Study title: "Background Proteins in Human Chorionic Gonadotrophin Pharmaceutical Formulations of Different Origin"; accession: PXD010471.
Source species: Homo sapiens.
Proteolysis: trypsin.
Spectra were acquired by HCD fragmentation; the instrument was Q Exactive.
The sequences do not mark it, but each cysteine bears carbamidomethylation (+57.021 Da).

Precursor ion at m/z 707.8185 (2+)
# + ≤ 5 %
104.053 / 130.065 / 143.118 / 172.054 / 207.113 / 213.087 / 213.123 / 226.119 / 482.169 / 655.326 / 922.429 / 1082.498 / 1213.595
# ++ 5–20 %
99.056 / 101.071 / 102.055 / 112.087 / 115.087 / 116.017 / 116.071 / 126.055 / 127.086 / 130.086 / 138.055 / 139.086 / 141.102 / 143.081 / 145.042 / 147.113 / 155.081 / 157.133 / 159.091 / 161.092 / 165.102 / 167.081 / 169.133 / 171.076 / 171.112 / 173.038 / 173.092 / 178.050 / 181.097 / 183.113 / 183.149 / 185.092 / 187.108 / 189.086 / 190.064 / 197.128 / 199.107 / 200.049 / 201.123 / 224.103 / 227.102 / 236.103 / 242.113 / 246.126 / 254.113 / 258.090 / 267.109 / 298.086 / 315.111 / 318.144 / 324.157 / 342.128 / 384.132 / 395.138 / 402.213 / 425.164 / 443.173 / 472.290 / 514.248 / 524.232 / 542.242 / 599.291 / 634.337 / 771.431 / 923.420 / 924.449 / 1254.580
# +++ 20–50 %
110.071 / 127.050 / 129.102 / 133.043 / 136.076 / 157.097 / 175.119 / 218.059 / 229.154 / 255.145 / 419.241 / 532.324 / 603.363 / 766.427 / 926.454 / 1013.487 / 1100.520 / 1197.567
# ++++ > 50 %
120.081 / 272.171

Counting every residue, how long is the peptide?
It contains 12 residues.

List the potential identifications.
- CGPSSCYALFPR [99%]

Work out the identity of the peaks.
112.087 (imm(R-NH3)); 120.081 (imm(F)); 127.086 (internal GP-CO); 133.043 (a1); 136.076 (imm(Y)); 155.081 (internal GP); 157.097 (internal PS-CO); 167.081 (internal PS-H2O); 175.119 (y1); 185.092 (internal PS); 190.064 (a2); 200.049 (b2-H2O); 218.059 (b2); 224.103 (internal GPS-H2O); 242.113 (internal GPS); 255.145 (y2-NH3); 272.171 (y2); 315.111 (b3); 384.132 (b4-H2O); 395.138 (internal CYA); 402.213 (y3-NH3); 419.241 (y3); 482.169 (internal SCYA); 532.324 (y4); 599.291 (y10²⁺); 603.363 (y5); 766.427 (y6); 926.454 (y7); 1013.487 (y8); 1082.498 (y9-H2O); 1100.520 (y9); 1197.567 (y10)

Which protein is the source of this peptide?
Endosialin (CD248, Q9HCU0), residues 29 to 40.

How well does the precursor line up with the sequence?
Expected m/z 707.8157; deviation +3.9 ppm.